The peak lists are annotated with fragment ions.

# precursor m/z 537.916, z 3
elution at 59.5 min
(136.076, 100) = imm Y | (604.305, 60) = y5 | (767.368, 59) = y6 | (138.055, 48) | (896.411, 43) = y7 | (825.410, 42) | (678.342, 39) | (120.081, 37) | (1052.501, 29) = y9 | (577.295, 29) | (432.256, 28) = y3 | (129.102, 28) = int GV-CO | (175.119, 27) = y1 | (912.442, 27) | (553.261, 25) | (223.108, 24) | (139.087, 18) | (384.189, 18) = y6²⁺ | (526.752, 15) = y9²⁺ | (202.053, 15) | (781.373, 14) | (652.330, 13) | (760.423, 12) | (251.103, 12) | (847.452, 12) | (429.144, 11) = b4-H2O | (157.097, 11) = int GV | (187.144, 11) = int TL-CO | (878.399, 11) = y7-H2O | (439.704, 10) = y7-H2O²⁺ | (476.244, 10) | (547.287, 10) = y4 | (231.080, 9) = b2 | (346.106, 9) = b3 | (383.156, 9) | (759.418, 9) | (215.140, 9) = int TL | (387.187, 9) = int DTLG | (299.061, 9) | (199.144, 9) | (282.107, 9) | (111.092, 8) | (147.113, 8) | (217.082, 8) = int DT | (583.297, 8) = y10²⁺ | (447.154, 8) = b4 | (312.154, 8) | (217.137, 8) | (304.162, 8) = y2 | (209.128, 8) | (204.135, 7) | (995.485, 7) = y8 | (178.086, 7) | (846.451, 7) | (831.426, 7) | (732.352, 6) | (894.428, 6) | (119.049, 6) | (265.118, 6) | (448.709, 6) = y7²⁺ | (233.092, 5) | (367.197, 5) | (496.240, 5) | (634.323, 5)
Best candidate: [Formyl]-AMDTLGVEYGDKER 85%
Explained intensity: 51%
Bond coverage: 12 of 13
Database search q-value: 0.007
Organism: Mus musculus
Measured neutral mass: 1610.726 Da

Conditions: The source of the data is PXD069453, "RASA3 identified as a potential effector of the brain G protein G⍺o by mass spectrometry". Taxon: Mus musculus. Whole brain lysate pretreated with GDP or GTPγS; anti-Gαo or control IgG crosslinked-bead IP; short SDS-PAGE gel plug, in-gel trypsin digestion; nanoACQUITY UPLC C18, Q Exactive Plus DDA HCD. Sample conditions: material: whole brain lysate immunoprecipitate; treatment: anti-Gαo IP, GTPγS; dose: 100 µM nucleotide; extract: gel plug in-gel tryptic digest. Digestion protease: trypsin. Fragment spectra were generated by HCD and measured on Q Exactive Plus.